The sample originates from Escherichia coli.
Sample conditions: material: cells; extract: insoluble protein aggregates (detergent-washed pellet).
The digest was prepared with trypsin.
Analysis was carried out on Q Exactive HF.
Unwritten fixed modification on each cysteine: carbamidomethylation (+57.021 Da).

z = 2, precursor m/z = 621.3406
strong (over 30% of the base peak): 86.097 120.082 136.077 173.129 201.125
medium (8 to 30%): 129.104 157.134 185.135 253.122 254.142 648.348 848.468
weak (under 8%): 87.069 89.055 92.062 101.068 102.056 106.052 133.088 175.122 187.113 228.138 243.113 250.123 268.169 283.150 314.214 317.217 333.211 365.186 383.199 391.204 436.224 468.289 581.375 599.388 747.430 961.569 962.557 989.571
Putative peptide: TVIATLLNYFS
Probability: 0.90
Not ruled out: none found
Mods: none | Theoretical neutral mass: 1240.6703 Da | Explained intensity: 68% | Bonds covered: 5 of 10 | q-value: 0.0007 | Protein match: dTDP-4-amino-4,6-dideoxygalactose transaminase (wecE, P27833) | Organism: Escherichia coli | Observed mass: 1240.667 Da | Residues whose order the peaks leave open: T1-V2, A4-L6, L7-Y9
Peak annotations: 86.097 (imm L/I); 106.052 (y1); 120.082 (imm F); 136.077 (imm Y); 173.129 (a2); 201.125 (b2); 228.138 (internal LN); 253.122 (y2); 314.214 (b3); 391.204 (internal LNY); 468.289 (b5-H2O); 581.375 (b6-H2O); 599.388 (b6); 989.571 (b9)